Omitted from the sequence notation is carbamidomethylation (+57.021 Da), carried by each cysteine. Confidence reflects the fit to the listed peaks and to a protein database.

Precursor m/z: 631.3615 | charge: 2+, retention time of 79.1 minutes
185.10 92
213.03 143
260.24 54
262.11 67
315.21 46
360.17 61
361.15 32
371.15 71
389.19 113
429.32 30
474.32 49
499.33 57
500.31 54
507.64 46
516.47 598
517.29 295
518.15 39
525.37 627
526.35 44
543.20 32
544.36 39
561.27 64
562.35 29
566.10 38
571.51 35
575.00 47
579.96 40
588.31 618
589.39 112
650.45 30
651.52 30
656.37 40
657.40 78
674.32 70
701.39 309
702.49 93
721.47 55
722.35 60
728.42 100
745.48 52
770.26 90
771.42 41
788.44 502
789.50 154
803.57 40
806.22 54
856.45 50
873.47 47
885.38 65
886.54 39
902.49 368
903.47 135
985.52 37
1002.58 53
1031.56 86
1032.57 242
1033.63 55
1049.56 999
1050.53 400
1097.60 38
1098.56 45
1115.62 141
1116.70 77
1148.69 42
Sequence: LVFNSLAQEIK
How sure: firm
Not ruled out: none in contention
Mods: none; Formula: C58H96N14O17; Precursor mass error: +0.5 ppm; Matched intensity: 89%; Bonds covered: 10 of 10; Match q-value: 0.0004; Precursor neutral mass: 1260.708 Da; Cleavage: one end was not made by the enzyme; Residues the ladder does not order: none
Marked peaks:
  1049.56 y9
  525.37 y9^2
  588.31 y5
  516.47 y9-18^2
  788.44 y7
  1050.53 y9 M+1
  902.49 y8
  701.39 y6
  517.29 y4
  1032.57 y9-17
  789.50 y7 M+1
  213.03 b2
  1115.62 b10
  903.47 y8 M+1
  389.19 y3
  589.39 y5 M+1
  728.42 b7-17
  702.49 y6 M+1
  185.10 a2
  1031.56 y9-18
  657.40 b6-17
  1116.70 b10 M+1
  371.15 y3-18
  674.32 b6
  885.38 y8-17
  561.27 b5
  360.17 b3
  499.33 y4-18
  1033.63 y9-17 M+1
  260.24 y2
  1002.58 b9
  745.48 b7
  856.45 b8-17
  474.32 b4
  873.47 b8
  1098.56 b10-17
  1148.69 y10
  656.37 b6-18
  886.54 y8-17 M+1
  518.15 y4 M+1
  1097.60 b10-18
  985.52 b9-17
  543.20 b5-18
  562.35 b5 M+1

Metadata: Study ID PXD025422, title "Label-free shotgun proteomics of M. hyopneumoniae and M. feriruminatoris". Species listed for the study: Mesomycoplasma hyopneumoniae 232 and Mycoplasma feriruminatoris. The digesting enzyme was trypsin. Instrument: LTQ Orbitrap Velos, CID. Fragment tolerance: 0.5 m/z.